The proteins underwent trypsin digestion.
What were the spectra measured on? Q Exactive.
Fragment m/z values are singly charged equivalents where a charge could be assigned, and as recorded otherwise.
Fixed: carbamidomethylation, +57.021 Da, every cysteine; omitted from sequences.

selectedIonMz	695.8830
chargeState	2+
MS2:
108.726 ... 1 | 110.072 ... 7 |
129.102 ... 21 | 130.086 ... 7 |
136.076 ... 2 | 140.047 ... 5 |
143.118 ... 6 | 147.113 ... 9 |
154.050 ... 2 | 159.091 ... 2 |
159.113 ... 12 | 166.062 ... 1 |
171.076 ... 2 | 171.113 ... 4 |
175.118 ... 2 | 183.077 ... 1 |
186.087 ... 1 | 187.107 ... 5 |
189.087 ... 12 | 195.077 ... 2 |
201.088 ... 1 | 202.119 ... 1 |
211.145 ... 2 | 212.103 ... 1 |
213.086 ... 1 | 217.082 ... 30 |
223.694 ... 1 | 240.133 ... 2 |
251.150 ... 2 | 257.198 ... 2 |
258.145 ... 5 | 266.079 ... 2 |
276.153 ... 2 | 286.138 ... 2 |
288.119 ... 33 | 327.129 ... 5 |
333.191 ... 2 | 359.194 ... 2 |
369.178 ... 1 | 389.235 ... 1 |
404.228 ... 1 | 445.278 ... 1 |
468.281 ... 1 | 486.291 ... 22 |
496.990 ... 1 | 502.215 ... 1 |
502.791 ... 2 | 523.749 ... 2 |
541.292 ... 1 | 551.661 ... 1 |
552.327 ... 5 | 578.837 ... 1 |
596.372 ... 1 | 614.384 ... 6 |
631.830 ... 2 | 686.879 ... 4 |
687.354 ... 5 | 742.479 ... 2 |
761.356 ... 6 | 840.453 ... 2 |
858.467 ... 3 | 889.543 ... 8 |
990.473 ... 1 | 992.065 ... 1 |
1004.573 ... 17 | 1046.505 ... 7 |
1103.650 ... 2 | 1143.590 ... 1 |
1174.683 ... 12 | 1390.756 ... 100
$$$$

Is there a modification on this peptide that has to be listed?
No, there is none to report.

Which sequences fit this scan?
SEAVDFKKPLEK
Assignment confidence: almost certain, 99%

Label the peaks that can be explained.
  147.11 y1
  276.15 y2
  389.24 y3
  486.29 y4
  614.38 y5
  742.48 y6
  889.54 y7
  445.28 y7 2+
  1004.57 y8
  502.79 y8 2+
  1103.65 y9
  552.33 y9 2+
  1174.68 y10
  217.08 b2
  288.12 b3
  502.22 b5
  129.10 y1-H2O
  130.09 y1-NH3
  258.15 y2-H2O
  468.28 y4-H2O
  596.37 y5-H2O
  578.84 y10-H2O 2+
  369.18 b4-H2O
  189.09 a2
  686.88 prec-H2O 2+
  1390.76 prec
  143.12 internal AV-CO
  171.11 internal AV
  183.08 internal EA-H2O
  201.09 internal EA
  211.15 internal PL
  257.20 internal KK
  286.14 internal AVD